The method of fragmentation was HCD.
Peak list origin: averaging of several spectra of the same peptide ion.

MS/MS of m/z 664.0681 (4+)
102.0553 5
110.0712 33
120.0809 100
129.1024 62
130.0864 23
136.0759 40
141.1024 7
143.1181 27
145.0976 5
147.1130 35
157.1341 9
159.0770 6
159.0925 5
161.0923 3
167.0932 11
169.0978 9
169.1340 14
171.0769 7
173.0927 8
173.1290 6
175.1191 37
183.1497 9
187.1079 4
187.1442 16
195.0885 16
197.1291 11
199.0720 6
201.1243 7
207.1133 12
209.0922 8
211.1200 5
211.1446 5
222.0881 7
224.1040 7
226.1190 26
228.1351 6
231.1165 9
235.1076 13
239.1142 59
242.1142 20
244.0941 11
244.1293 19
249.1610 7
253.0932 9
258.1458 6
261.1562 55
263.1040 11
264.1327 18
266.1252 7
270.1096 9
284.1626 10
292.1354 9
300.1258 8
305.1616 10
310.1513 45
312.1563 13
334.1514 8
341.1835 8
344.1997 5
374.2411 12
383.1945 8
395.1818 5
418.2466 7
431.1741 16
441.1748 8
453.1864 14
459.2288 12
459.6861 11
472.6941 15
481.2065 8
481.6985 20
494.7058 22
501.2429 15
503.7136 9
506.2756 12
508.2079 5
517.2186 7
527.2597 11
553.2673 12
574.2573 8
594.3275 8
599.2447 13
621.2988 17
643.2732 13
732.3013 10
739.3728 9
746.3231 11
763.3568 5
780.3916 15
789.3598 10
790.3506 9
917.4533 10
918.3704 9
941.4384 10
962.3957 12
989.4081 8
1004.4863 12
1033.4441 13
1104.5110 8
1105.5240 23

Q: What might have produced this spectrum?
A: THAPVDFDTAVASTITSHDAGYINK + a sodium ion in place of a proton (+21.982 Da) (site open)
P(correct): 99%

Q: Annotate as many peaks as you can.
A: 147.1130: y1 +K, 261.1562: y2 +N, 374.2411: y3 +I, 594.3275: y5 +GY, 780.3916: y7 +DA, 917.4533: y8 +H, 459.2288: y8++, 1004.4863: y9 +S, 1105.5240: y10 +T, 553.2673: y10++, 739.3728: y14++, 239.1142: b2 +TH, 310.1513: b3 +A, 506.2756: b5 +PV, 643.2732: b6 +D(na), 790.3506: b7 +F, 453.1864: b8++ +D, 503.7136: b9++ +T, 129.1024: y1-H2O, 130.0864: y1-NH3, 244.1293: y2-NH3, 763.3568: y7-NH3, 292.1354: b3-H2O, 494.7058: b9-H2O++, 211.1200: a2, 141.1024: internal AP-CO, 145.0976: internal TA-CO, 159.0770: internal AS, 169.0978: internal AP, 169.1340: internal PV-CO, 173.0927: internal TA, 197.1291: internal PV, 228.1351: internal IN, 235.1076: internal FD-CO, 244.0941: internal DAG, 253.0932: internal HD, 258.1458: internal VAS, 263.1040: internal FD, 441.1748: internal TSHD, 481.2065: internal PVD(na)F, 110.0712: immonium H, 120.0809: immonium F, 136.0759: immonium Y

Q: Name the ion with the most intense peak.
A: m/z: 120.0809 | Ion: immonium F | Description: the immonium ion of phenylalanine

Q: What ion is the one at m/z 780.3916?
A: m/z 780.3916 represents y7, namely the last 7 residues (DAGYINK), charge 1+.